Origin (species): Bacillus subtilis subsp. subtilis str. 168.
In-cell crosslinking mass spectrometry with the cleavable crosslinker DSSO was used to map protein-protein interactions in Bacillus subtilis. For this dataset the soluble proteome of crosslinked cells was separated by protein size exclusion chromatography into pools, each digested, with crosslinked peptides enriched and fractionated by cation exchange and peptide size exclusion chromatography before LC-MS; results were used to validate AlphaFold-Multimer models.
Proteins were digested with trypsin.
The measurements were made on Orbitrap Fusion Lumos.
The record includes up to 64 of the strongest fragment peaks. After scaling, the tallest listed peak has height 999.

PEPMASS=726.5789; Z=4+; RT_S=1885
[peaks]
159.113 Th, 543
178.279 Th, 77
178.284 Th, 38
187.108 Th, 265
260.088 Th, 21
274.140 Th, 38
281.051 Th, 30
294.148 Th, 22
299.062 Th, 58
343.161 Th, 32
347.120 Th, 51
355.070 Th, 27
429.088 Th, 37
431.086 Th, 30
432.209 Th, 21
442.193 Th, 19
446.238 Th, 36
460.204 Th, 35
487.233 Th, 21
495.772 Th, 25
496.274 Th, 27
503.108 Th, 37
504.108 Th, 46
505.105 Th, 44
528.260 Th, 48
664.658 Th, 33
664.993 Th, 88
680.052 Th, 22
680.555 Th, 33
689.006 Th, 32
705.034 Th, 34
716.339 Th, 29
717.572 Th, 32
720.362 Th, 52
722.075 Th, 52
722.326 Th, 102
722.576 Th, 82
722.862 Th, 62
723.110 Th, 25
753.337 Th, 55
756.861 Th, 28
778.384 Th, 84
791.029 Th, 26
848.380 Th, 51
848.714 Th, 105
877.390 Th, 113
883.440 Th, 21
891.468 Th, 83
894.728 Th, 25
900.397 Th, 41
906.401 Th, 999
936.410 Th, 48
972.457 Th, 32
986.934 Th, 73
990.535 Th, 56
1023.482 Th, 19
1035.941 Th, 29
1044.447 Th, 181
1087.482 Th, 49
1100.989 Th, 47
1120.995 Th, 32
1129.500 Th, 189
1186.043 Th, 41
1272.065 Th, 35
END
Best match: SVSSGDLGIDTDEDQKQSEEEESKYK (90%)
Formula: C118H187N31O54; Calculated monoisotopic mass: 2902.2840 Da; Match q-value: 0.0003; Source protein: Chaperone protein HtpG (htpG, P46208); Residues: 485-510; Order not fixed by the main ion series: S1-V2, G5-D6, D12-D14, Q15-K26
Fragment ions:
756.861,y12(2+)
936.410,y15(2+)
986.934,y16(2+)
1044.447,y17(2+)
1100.989,y18(2+)
1129.500,y19(2+)
753.337,y19(3+)
1186.043,y20(2+)
791.029,y20(3+)
1272.065,y22(2+)
848.380,y22(3+)
877.390,y23(3+)
906.401,y24(3+)
680.052,y24(4+)
187.108,b2
274.140,b3
1035.941,y17-17(2+)
1120.995,y19-17(2+)
343.161,b4-18
159.113,a2
722.075,precursor-18(4+)
722.326,precursor-17(4+)
260.088,int. SGD
347.120,int. SSGD
722.576,precursor-17(4+) 13C
848.714,y22(3+) 13C